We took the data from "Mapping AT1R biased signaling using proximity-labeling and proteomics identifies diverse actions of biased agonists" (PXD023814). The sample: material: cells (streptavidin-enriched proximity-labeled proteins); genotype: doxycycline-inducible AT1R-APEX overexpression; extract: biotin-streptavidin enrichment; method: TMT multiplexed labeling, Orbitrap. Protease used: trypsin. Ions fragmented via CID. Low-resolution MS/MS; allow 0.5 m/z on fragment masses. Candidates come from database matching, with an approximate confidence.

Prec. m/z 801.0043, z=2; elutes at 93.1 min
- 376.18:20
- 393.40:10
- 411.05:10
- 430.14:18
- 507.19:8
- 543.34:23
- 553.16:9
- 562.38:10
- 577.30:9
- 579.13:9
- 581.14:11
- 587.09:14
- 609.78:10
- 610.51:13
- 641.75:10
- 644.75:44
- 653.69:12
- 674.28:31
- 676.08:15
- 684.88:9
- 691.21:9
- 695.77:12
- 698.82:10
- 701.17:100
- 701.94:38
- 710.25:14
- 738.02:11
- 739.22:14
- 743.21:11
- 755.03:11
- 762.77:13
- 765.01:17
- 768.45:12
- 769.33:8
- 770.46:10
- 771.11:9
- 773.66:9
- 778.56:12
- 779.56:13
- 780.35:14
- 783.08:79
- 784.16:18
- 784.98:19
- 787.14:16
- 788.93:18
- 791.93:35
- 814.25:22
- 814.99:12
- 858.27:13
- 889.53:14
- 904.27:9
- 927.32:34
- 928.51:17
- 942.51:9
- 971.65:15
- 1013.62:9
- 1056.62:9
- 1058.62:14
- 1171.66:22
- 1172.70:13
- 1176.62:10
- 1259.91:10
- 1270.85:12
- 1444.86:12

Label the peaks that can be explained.
743.21 -> y6 | 814.25 -> y7 | 927.32 -> y8 | 1058.62 -> y9 | 1171.66 -> y10 | 1270.85 -> y11 | 430.14 -> b2 | 543.34 -> b3 | 674.28 -> b4 | 858.27 -> b6 | 971.65 -> b7 | 791.93 -> precursor-H2O(2+) | 928.51 -> y8 M+1 | 1172.70 -> y10 M+1

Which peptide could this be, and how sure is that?
1. [TMT6plex]-TVLMIAIQLITR (99%)